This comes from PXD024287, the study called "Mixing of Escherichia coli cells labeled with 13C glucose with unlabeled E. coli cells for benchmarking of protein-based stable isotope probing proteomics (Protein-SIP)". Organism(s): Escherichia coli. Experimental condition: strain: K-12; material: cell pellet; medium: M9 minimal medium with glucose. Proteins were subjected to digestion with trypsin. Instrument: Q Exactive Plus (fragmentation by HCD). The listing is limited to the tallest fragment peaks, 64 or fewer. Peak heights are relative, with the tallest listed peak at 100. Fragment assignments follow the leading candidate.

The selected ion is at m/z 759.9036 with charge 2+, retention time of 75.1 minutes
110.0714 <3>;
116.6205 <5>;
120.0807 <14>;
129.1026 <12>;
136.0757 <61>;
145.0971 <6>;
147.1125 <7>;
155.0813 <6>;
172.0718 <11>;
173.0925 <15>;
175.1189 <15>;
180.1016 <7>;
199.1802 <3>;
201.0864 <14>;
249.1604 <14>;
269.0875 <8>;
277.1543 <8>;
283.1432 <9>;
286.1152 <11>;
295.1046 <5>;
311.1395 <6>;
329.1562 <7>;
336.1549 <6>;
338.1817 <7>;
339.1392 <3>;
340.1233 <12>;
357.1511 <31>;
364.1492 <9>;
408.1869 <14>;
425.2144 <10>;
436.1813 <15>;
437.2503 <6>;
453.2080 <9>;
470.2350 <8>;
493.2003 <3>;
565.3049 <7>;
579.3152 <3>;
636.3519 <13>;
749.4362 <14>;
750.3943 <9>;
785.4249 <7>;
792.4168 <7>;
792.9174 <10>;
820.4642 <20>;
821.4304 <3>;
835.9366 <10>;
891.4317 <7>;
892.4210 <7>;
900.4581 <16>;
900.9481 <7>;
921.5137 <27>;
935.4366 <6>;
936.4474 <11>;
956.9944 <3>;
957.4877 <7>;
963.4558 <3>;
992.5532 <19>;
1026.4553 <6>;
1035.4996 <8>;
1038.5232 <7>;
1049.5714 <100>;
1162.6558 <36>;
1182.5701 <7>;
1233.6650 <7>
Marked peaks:
175.1189	y1
338.1817	y2
437.2503	y3
565.3049	y4
636.3519	y5
749.4362	y6
820.4642	y7
921.5137	y8
992.5532	y9
1049.5714	y10
1162.6558	y11
172.0718	b2
286.1152	b3
357.1511	b4
470.2350	b5
269.0875	b3-NH3
339.1392	b4-H2O
340.1233	b4-NH3
453.2080	b5-NH3
329.1562	a4
145.0971	int AT-CO
155.0813	int AT-H2O
173.0925	int AT
136.0757	imm Y
Potential peptides:
1) GNNALGATALAQVYR [confident]
Modifications: none | Theoretical neutral mass: 1517.7950 Da | Mass error: -1.6 ppm | Bonds covered: 13 of 14 | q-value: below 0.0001 | Protein: Phosphoribosylformylglycinamidine synthase (purL, Q8XA46) | Species: Escherichia coli | Observed mass: 1517.793 Da | Residues whose order the peaks leave open: G1-N2